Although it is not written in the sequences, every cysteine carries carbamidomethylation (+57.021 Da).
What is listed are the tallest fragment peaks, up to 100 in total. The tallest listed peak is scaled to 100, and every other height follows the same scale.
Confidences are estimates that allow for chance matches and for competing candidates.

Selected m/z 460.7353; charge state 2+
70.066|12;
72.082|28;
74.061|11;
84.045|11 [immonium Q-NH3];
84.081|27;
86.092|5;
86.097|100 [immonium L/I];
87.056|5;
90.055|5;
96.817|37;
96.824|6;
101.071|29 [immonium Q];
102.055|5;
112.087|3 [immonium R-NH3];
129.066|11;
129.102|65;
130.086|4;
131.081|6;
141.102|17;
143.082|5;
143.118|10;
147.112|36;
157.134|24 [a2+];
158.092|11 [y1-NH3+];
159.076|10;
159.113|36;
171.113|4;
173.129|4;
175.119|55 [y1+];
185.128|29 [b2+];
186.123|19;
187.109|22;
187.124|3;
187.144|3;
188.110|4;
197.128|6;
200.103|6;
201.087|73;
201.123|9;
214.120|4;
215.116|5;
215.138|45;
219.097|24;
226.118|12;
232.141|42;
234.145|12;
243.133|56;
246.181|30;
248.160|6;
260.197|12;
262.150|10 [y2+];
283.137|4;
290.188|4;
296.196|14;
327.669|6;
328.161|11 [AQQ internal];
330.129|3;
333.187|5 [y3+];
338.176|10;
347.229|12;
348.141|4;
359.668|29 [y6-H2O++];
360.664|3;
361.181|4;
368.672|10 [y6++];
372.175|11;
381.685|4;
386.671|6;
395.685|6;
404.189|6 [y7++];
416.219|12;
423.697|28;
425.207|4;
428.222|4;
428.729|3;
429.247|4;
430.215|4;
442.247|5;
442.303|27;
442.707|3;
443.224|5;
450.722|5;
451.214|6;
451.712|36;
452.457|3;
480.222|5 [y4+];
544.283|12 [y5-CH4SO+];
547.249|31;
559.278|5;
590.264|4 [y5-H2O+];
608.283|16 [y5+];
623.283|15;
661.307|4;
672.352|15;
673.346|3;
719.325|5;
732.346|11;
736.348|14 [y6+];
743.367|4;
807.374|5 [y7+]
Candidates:
1) LAQQM(+15.99)ASR	very strong
Chemical formula: C36H65N13O13S
Matched intensity: 27%
Cleavages seen: 7 of 7
Residues the ladder does not order: none

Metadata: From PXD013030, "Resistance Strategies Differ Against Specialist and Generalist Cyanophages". Sample conditions: organism: Synechococcus; treatment: cyanophage infection. Proteins were digested with trypsin. Instrument = Q Exactive; fragmentation = HCD.